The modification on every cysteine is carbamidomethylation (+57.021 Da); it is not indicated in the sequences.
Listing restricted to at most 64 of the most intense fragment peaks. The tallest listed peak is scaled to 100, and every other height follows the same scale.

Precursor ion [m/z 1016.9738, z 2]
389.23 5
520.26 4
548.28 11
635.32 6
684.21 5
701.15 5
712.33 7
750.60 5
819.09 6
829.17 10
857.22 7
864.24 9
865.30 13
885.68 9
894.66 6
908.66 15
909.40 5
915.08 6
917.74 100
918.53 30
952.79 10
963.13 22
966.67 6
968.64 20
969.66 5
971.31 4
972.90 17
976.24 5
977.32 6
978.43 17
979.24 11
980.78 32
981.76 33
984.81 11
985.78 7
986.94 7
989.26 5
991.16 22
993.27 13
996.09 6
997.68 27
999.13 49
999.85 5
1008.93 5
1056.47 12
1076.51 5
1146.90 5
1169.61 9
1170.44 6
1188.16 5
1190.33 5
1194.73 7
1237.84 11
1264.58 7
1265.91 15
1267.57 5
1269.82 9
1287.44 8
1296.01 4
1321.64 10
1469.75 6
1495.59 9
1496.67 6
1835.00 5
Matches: {"AQPIQSSGGMVLNDSPM[Oxidation]ER": 0.99}
Precursor error: -1.1 ppm | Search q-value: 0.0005 | Species: Ceratopteris richardii | Order not fixed by the main ion series: P3-Q5, G9-M10, N13-D14, P16-R19
Assigned peaks:
389.23 5 unassigned
520.26 4 b5-H2O
548.28 11 y4
635.32 6 y5
684.21 5 unassigned
701.15 5 unassigned
712.33 7 b7
750.60 5 unassigned
819.09 6 unassigned
829.17 10 unassigned
857.22 7 unassigned
864.24 9 y7
865.30 13 unassigned
885.68 9 unassigned
894.66 6 unassigned
908.66 15 y17-H2O^2
909.40 5 unassigned
915.08 6 unassigned
917.74 100 y17^2
918.53 30 unassigned
952.79 10 unassigned
963.13 22 unassigned
966.67 6 unassigned
968.64 20 unassigned
969.66 5 unassigned
971.31 4 unassigned
972.90 17 unassigned
976.24 5 unassigned
977.32 6 y8
978.43 17 unassigned
979.24 11 unassigned
980.78 32 unassigned
981.76 33 y18^2
984.81 11 unassigned
985.78 7 unassigned
986.94 7 unassigned
989.26 5 unassigned
991.16 22 unassigned
993.27 13 unassigned
996.09 6 unassigned
997.68 27 unassigned
999.13 49 unassigned
999.85 5 unassigned
1008.93 5 unassigned
1056.47 12 b11
1076.51 5 y9
1146.90 5 unassigned
1169.61 9 b12
1170.44 6 b12 iso1
1188.16 5 unassigned
1190.33 5 unassigned
1194.73 7 unassigned
1237.84 11 unassigned
1264.58 7 y11
1265.91 15 unassigned
1267.57 5 unassigned
1269.82 9 unassigned
1287.44 8 unassigned
1296.01 4 unassigned
1321.64 10 y12
1469.75 6 unassigned
1495.59 9 y14
1496.67 6 y14 iso1
1835.00 5 unassigned

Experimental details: In terms of species, the sample is from Ceratopteris richardii. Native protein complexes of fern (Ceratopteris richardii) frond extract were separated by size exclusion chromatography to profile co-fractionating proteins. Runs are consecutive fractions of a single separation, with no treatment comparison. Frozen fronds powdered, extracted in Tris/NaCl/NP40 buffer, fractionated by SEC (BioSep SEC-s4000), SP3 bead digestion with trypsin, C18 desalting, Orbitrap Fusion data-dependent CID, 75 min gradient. Sample details: run type: fraction series; material: frond extract; extract: native extract, size exclusion chromatography. Cleaved with trypsin. For these measurements the instrument was Orbitrap Fusion. Low-resolution MS/MS; allow 0.5 m/z on fragment masses.